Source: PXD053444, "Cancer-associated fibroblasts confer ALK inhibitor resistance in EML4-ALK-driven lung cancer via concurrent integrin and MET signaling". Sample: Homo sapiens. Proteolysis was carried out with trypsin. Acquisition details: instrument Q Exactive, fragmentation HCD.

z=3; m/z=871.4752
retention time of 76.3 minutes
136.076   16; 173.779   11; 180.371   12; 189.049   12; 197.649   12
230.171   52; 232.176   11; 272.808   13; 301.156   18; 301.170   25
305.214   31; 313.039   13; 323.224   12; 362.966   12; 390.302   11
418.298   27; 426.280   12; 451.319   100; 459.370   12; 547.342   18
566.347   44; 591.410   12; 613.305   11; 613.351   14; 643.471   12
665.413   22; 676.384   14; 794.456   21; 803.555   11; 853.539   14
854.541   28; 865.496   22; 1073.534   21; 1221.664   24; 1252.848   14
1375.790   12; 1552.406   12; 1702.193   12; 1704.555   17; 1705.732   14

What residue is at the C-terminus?
K, that is, lysine.

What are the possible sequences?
{"[TMTpro]-LEEMVTRLDQEVAEVDK[TMTpro]": 0.99}

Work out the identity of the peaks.
451.319 -> y1, 566.347 -> y2, 665.413 -> y3, 794.456 -> y4, 865.496 -> y5, 1221.664 -> y8, 418.298 -> b1, 547.342 -> b2, 676.384 -> b3, 390.302 -> a1, 305.214 -> cleaved tag